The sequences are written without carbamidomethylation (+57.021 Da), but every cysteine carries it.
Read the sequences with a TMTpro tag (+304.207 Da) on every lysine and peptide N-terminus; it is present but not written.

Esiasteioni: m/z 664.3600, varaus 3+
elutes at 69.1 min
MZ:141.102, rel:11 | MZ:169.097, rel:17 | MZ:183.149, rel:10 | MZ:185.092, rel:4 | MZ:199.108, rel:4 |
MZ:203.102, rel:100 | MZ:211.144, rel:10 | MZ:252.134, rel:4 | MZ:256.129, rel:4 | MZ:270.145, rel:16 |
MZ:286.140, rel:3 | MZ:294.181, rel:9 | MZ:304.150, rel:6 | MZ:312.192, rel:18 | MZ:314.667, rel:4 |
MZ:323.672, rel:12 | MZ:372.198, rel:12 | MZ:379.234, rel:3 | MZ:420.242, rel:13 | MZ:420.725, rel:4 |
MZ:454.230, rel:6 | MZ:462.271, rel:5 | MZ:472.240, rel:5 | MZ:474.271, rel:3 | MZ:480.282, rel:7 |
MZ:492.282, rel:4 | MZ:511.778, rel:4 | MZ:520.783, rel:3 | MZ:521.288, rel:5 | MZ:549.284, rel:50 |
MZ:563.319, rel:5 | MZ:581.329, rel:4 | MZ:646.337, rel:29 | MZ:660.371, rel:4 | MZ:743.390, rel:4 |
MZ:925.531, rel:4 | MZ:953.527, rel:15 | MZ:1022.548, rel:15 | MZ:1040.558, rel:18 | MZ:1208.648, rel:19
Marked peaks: 203.102 y2, 304.150 y3, 472.240 y5, 420.242 b1, 549.284 b2, 646.337 b3, 743.390 b4, 953.527 b6, 1040.558 b7, 1208.648 b9, 185.092 y2-18, 286.140 y3-18, 454.230 y5-18, 1022.548 b7-18, 521.288 a2, 925.531 a6, 141.102 internal PA-28, 169.097 internal PA, 183.149 internal PL-28, 199.108 internal TP, 211.144 internal PL, 252.134 internal TPA-18, 256.129 internal SPA, 270.145 internal TPA, 294.181 internal PLT-18, 312.192 internal PLT, 379.234 internal PAPL, 480.282 internal PAPLT, 492.282 internal PPPLS, 563.319 internal PPLSPA, 581.329 internal PLTPAT
Call: DEPPPLSPAPLTPATPS (confident, 99%)
Modified residues: only the fixed ones
Formula: C84[13C]7H144N18[15N]2O29
Monoisotopic mass: 1990.0584 Da
Precursor error: -0.1 ppm
Intensity explained: 89%
Bonds covered: 10 of 16
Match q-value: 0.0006
Protein match: E3 ubiquitin-protein ligase HUWE1 (Huwe1, Q7TMY8)
Residues: 3916-3932
Specificity: one end was not made by the enzyme
Order not fixed by the main ion series: P5-L6, P8-A9, P10-T12, P13-A14, P16-S17

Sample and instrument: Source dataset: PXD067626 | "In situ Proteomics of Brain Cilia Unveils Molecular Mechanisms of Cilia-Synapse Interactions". Source species: Mus musculus. Protease used: trypsin. The spectra were recorded with HCD fragmentation.